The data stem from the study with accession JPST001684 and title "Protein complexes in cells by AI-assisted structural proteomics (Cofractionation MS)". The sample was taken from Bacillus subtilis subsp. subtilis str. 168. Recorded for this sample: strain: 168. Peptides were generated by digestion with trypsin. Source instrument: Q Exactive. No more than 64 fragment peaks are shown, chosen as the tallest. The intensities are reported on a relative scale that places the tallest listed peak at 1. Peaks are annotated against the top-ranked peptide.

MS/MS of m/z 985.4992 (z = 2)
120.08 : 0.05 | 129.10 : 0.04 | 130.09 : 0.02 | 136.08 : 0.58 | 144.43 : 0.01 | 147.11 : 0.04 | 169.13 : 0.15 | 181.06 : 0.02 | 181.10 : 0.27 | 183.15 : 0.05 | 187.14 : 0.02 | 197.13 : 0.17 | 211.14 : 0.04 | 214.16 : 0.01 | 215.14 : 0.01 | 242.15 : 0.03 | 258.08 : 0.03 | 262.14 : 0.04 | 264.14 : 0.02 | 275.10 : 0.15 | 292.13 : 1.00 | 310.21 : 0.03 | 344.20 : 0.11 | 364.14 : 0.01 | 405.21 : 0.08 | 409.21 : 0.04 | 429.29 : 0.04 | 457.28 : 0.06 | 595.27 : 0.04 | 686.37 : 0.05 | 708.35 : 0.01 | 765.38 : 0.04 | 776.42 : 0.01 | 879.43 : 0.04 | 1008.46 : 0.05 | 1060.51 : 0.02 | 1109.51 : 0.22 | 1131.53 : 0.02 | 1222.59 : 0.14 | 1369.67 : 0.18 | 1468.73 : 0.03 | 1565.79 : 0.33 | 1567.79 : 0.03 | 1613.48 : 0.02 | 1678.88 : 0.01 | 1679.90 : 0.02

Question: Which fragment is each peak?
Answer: y(1) 147.11; y(2) 262.14; y(3) 409.21; y(5) 595.27; y(6) 708.35; y(7) 765.38; y(8) 879.43; y(9) 1008.46; y(10) 1109.51; y(11) 1222.59; y(12) 1369.67; y(13) 1468.73; y(14) 1565.79; y(15) 1678.88; b(2) 292.13; b(3) 405.21; y(1)-H2O 129.10; y(1)-NH3 130.09; b(2)-NH3 275.10; a(2) 264.14; int(PV-CO) 169.13; int(LP-CO) 183.15; int(IT-CO) 187.14; int(PV) 197.13; int(LP) 211.14; int(QL-CO) 214.16; int(IT) 215.14; int(QL) 242.15; int(LPV) 310.21; int(PVF) 344.20; int(LPVF) 457.28; immonium F 120.08; immonium Y 136.08

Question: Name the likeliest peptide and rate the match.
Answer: YQLPVFITENGLGEFDK
Assignment confidence: 0.99

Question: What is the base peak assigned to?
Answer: m/z 292.13, ion b(2), the first 2 residues (YQ), charge 1+.

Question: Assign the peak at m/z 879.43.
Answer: For m/z 879.43, the assignment is y(8): the last 8 residues (NGLGEFDK), charge 1+.